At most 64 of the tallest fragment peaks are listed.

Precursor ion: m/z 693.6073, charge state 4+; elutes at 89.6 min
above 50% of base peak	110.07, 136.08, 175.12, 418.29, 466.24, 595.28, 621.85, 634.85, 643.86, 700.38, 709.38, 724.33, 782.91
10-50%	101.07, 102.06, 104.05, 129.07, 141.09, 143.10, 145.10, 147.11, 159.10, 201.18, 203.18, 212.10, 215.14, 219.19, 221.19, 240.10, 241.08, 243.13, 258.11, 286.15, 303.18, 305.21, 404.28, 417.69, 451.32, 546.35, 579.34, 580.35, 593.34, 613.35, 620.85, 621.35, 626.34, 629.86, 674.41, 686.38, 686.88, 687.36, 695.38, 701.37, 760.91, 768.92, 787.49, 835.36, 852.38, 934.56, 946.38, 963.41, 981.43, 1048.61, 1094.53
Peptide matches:
1. (+304.21)-LQQLFNHTMFILEQEEYQR (high, 99%)
PTMs: an iTRAQ 8-plex tag on the N-terminus | Theoretical neutral mass: 2770.4055 Da | Precursor error: -2.0 ppm | Share of listed intensity explained: 68% | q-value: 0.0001 | Stretches of unproven order: none
Marked peaks: 101.07 imm. Q | 102.06 imm. E | 104.05 imm. M | 110.07 imm. H | 136.08 imm. Y | 175.12 y1 | 215.14 internal LE-CO | 240.10 internal EQ-H2O | 243.13 internal LE | 258.11 internal EQ | 286.15 y2-NH3 | 303.18 y2 | 417.69 y6-H2O 2+ | 418.29 b1 | 466.24 y3 | 546.35 b2 | 593.34 b7 2+ | 595.28 y4 | 634.85 b8-H2O 2+ | 643.86 b8 2+ | 674.41 b3 | 700.38 b9-H2O 2+ | 709.38 b9 2+ | 724.33 y5 | 782.91 b10 2+ | 787.49 b4 | 835.36 y6-NH3 | 852.38 y6 | 934.56 b5 | 963.41 y7-H2O | 981.43 y7 | 1048.61 b6

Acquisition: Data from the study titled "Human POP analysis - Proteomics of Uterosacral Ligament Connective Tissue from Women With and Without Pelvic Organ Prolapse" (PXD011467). Sample origin: Homo sapiens. Experimental condition: material: uterosacral ligament connective tissue. Protease: trypsin. The instrument in this experiment was Q Exactive.